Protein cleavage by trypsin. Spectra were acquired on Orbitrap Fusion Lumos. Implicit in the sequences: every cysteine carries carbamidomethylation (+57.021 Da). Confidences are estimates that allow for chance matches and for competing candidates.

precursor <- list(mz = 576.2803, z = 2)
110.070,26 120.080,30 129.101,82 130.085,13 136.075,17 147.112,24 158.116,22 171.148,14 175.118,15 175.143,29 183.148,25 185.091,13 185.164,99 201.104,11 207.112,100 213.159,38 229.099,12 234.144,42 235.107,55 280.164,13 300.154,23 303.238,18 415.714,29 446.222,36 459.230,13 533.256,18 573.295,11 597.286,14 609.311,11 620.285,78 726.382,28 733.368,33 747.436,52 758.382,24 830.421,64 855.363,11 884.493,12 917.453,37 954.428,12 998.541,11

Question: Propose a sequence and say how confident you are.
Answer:
1. SFSPISSPDSK - 0.99

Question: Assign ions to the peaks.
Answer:
120.08 → Imm-F
129.10 → y1-18
130.09 → y1-17
147.11 → y1
185.09 → internal SP
207.11 → a2
234.14 → y2
235.11 → b2
415.71 → y8^2+
446.22 → y4
459.23 → y9^2+
533.26 → y5
597.29 → internal PISSPD
620.29 → y6
733.37 → y7
830.42 → y8
917.45 → y9